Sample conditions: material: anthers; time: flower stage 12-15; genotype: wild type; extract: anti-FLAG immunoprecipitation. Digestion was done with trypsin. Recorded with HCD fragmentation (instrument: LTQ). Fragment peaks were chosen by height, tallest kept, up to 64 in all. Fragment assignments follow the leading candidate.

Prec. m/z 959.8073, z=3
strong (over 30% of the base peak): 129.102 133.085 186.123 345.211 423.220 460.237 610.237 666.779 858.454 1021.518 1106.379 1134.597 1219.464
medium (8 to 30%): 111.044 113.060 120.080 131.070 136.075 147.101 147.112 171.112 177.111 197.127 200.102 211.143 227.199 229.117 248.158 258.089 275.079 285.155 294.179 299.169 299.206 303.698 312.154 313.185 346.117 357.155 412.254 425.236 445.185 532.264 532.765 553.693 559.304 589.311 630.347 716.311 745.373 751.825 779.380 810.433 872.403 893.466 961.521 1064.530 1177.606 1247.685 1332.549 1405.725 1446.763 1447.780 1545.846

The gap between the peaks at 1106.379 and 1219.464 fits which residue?
The interval measures 113.085 and matches leucine or isoleucine (L/I), residue mass 113.084.

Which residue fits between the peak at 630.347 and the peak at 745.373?
The gap comes to 115.026. The residue that fits is aspartate (D), residue mass 115.027.

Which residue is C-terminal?
K = lysine.

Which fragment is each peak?
129.102: y1-H2O
136.075: imm. Y
147.112: y1
248.158: y2
275.079: b3
285.155: int(GGAV)
299.169: int(ANI)
312.154: int(VDP)
313.185: int(AQL)
345.211: y3
346.117: b4
412.254: int(ANII)
445.185: b5
460.237: y4
559.304: y5
630.347: y6
745.373: y7
858.454: y8
1021.518: y9
1106.379: b11
1134.597: y10
1219.464: b12
1247.685: y11
1332.549: b13
1446.763: y13
1545.846: y14

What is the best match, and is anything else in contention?
- C[+57.0215]GGAVDDDMANIIVAQLLYLDAVDPTK 0.99